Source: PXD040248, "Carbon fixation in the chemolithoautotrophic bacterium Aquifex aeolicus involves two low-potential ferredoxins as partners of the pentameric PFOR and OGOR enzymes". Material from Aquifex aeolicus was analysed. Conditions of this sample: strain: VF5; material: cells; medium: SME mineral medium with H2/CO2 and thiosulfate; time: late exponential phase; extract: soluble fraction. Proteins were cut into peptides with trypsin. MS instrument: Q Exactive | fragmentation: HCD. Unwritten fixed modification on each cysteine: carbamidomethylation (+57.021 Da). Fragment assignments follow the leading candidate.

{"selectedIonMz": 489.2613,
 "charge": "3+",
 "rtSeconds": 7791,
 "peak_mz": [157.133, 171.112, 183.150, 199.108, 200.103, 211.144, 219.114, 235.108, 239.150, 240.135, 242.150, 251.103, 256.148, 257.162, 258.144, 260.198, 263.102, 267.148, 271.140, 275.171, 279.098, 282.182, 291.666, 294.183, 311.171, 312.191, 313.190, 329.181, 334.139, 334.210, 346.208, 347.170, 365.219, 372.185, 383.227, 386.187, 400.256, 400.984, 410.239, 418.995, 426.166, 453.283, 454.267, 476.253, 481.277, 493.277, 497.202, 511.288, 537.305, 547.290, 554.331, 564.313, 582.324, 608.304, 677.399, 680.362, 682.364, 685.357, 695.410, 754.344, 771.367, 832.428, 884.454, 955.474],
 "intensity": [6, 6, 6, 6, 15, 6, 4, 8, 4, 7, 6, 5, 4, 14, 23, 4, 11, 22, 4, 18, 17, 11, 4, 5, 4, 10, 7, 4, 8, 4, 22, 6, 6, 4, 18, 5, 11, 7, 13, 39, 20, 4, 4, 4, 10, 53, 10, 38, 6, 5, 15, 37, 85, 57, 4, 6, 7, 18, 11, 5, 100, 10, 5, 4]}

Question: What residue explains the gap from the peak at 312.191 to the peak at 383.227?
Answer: Spacing 71.036 -> alanine (A), residue mass 71.037.

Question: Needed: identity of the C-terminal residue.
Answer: Lysine, K.

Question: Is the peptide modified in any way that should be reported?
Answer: None.

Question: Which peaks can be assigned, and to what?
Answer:
171.112 a2
183.150 int(PL-CO)
199.108 b2
200.103 int(AQ)
211.144 int(PL)
219.114 int(FA)
235.108 int(DF-CO)
251.103 int(YD-CO)
257.162 y2-H2O
258.144 y2-NH3
263.102 int(DF)
271.140 int(AQA)
275.171 y2
279.098 int(YD)
282.182 int(PLA)
294.183 b3-H2O
312.191 b3
329.181 y3-NH3
334.139 int(DFA)
346.208 y3
347.170 int(FAQ)
365.219 b4-H2O
383.227 b4
386.187 y6(2+)
410.239 int(PLAQ)
426.166 int(YDF)
476.253 y4-NH3
481.277 int(PLAQA)
493.277 y4
497.202 int(YDFA)
511.288 b5
554.331 a6
564.313 b6-H2O
582.324 b6
608.304 y5
677.399 b7-H2O
695.410 b7
754.344 y6-NH3
771.367 y6
884.454 y7

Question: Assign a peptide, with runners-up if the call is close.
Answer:
#1 TPLAQAIYDFAQK, near certain, 99%

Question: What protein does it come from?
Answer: Phosphoribosylformylglycinamidine synthase subunit PurQ (purQ, O67190), residues 66 to 78.